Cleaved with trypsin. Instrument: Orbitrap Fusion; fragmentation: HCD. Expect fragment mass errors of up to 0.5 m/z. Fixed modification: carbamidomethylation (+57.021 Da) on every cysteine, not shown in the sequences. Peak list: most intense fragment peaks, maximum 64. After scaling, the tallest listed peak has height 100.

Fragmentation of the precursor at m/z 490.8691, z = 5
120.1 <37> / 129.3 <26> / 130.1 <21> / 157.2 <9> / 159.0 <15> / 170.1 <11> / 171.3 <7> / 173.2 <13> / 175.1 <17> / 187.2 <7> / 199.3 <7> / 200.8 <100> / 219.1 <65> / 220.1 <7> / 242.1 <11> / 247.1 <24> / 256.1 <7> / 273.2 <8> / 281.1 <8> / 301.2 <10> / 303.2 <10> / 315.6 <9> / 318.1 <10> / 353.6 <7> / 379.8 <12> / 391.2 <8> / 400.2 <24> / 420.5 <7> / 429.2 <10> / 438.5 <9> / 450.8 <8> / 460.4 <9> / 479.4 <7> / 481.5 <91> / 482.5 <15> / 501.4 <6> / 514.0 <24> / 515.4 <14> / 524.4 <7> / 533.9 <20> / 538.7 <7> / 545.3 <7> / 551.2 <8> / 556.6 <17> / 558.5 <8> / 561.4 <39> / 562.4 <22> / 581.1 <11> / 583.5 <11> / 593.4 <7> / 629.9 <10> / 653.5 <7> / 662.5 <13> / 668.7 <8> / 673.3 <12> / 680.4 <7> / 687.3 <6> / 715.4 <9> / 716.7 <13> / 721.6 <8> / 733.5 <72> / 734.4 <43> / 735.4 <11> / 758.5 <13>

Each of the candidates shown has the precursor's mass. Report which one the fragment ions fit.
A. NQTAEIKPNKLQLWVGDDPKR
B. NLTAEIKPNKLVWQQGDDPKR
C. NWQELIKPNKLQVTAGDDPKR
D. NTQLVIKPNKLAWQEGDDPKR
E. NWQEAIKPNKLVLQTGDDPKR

It is C, NWQELIKPNKLQVTAGDDPKR. Matched b and y ion counts: 10 for A, 11 for B, 20 for C, 16 for D and 12 for E.

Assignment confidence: very high
Fragment annotation: y1-18 at 157.2, immonium W at 159.0, y1 at 175.1, y3^2 at 200.8, a2 at 273.2, b2 at 301.2, y2 at 303.2, y7^2 at 379.8, y3 at 400.2, b3 at 429.2, y13^3 at 481.5, y14^3 at 514.0, y4 at 515.4, y15^3 at 556.6, y6 at 687.3, y13^2 at 721.6, y7 at 758.5